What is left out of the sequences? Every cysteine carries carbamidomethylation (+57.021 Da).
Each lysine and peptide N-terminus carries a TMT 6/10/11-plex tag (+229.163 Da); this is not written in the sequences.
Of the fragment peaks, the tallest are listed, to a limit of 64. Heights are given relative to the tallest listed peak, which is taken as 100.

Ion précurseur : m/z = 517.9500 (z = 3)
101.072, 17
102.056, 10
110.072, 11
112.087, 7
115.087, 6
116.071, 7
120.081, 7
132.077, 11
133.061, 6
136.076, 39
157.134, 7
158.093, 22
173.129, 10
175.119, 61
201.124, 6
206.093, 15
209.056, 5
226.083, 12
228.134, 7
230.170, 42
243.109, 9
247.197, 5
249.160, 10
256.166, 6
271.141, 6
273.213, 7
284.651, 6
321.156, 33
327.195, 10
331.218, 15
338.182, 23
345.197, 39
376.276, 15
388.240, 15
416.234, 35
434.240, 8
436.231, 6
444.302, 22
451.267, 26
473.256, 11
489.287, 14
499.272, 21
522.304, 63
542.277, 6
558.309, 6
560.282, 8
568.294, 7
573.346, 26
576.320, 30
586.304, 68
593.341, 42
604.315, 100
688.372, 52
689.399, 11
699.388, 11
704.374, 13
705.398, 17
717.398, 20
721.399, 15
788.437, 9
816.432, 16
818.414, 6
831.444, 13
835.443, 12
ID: DATSLNQAALYR
Posterior probability: 99%
Alternatives: none
Modifications: only the fixed ones; Elemental formula: C64[13C]4H111N18[15N]O22; Calculated mass: 1550.8256 Da; Explained intensity: 71%; Bonds covered: 10 of 11; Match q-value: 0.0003; Species: Mus musculus; Measured neutral mass: 1550.828 Da; Order not shown by the fragments: T3-S4
Marked peaks:
175.119 y1
338.182 y2
451.267 y3
522.304 y4
593.341 y5
721.399 y6
835.443 y7
345.197 b1
416.234 b2
604.315 b4
717.398 b5
831.444 b6
158.093 y1-NH3
321.156 y2-NH3
434.240 y3-NH3
576.320 y5-NH3
704.374 y6-NH3
818.414 y7-NH3
499.272 b3-H2O
586.304 b4-H2O
699.388 b5-H2O
388.240 a2
489.287 a3
689.399 a5
173.129 int. SL-CO
201.124 int. SL
228.134 int. LN
243.109 int. NQ
256.166 int. AAL
271.141 int. QAA
101.072 imm Q
112.087 imm R-NH3
136.076 imm Y
230.170 tag ion

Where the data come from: Species sampled: Mus musculus. Recorded for this sample: material: skeletal muscle. Proteins were proteolysed with trypsin. Spectra were acquired on Q Exactive HF.